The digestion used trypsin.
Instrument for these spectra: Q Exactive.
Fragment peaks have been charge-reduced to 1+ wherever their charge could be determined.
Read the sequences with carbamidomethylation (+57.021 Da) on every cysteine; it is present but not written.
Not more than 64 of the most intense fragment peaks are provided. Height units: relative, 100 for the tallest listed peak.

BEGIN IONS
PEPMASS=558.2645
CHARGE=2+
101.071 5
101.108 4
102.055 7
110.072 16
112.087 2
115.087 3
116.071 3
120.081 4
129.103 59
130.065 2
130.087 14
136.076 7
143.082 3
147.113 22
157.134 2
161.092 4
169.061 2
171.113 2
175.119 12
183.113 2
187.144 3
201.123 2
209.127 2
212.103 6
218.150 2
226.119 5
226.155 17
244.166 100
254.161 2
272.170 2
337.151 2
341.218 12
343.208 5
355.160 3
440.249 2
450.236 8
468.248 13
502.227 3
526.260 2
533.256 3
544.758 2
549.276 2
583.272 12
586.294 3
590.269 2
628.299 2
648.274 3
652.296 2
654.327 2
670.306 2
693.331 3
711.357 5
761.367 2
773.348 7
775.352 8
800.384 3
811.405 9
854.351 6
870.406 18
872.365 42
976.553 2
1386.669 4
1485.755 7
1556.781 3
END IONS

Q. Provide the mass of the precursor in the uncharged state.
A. It comes to 1114.514 Da, via (m/z − 1.00728) × 2.

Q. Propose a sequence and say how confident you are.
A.
  (pyro)-QDKLDSSDPK - 99%

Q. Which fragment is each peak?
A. imm. Q = 101.071 | imm. K = 101.108 | y1-H2O = 129.103 | y1-NH3 = 130.087 | y1 = 147.113 | y2-H2O = 226.155 | y2 = 244.166 | b3-H2O = 337.151 | b3 = 355.160 | a4 = 440.249 | b4-H2O = 450.236 | b4 = 468.248 | y5 = 533.256 | b5 = 583.272 | b6-H2O = 652.296 | b6 = 670.306 | y7 = 761.367 | b8-H2O = 854.351 | b8 = 872.365